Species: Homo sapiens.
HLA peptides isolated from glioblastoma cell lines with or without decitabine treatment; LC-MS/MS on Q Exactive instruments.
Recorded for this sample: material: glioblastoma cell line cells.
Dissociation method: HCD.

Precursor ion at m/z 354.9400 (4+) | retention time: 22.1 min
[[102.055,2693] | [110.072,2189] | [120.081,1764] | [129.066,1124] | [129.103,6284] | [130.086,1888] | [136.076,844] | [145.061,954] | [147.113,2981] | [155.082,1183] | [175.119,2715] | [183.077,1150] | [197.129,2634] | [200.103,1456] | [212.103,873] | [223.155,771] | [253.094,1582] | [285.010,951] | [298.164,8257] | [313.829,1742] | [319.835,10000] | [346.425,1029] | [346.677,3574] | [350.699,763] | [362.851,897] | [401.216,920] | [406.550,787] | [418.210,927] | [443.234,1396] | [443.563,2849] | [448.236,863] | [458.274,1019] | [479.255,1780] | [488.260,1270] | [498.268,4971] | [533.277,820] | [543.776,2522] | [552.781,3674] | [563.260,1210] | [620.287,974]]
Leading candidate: AQIEEEKKNAEK
Estimated confidence: 0.90
Modifications: none
Chemical formula: C59H101N17O23
Theoretical neutral mass: 1415.7256 Da
Backbone bonds with an ion: 4 of 11
Protein match: N-alpha-acetyltransferase 15, NatA auxiliary subunit (NAA15, Q9BXJ9)
Organism: Homo sapiens
Precursor neutral mass: 1415.731 Da
Residues the ladder does not order: A1-Q2, E5-E11
Fragment annotation:
102.055 → imm E
129.103 → y_1-H2O
130.086 → y_1-NH3
147.113 → y_1
183.077 → b_2-NH3
200.103 → b_2
406.550 → y_10+++
479.255 → y_8-H2O++
488.260 → y_8++
543.776 → y_9-H2O++
552.781 → y_9++